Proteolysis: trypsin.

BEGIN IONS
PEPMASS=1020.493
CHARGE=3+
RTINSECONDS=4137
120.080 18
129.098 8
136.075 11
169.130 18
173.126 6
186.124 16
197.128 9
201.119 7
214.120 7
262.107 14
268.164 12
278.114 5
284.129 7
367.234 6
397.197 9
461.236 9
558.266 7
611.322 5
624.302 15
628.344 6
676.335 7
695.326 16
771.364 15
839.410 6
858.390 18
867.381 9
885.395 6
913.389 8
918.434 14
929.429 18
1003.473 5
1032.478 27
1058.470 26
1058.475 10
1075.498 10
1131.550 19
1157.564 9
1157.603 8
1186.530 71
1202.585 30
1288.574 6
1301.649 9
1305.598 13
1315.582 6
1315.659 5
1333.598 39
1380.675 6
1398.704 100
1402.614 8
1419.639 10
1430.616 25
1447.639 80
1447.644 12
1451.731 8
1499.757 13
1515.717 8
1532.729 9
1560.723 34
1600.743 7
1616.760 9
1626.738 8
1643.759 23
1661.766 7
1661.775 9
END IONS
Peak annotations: 461.236 -> y4; 624.302 -> y5 +Y; 771.364 -> y6 +F; 918.434 -> y7 +F; 1032.478 -> y8 +N; 1131.550 -> y9 +V; 1202.585 -> y10 +A; 1301.649 -> y11 +V; 1398.704 -> y12 +P; 1499.757 -> y13 +T; 558.266 -> b6; 695.326 -> b7 +H; 858.390 -> b8 +Y; 929.429 -> b9 +A; 1058.470 -> b10 +E; 1186.530 -> b11 +Q; 1333.598 -> b12 +F; 1447.639 -> b13 +N; 1560.723 -> b14 +L; 1661.775 -> b15 +T; 1315.582 -> b12-H2O; 1430.616 -> b13-NH3; 1643.759 -> b15-H2O; 1305.598 -> a12; 1419.639 -> a13; 1532.729 -> a14; 186.124 -> internal-VN-CO; 197.128 -> internal-PV; 214.120 -> internal-VN; 268.164 -> internal-PVA; 367.234 -> internal-PVAV; 628.344 -> internal-PVAVNF; 120.080 -> immonium F; 136.075 -> immonium Y
Candidates, best first:
1) PGAGFQHYAEQFNLTPVAVNFFYAENK, probability 99%
Molecular formula: C144H199N35O40 | Calculated mass: 3058.4614 Da | Bond coverage: 18 of 26 | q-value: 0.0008 | Neutral mass: 3058.457 Da | Order taken from the database: P1-Q6, A24-K27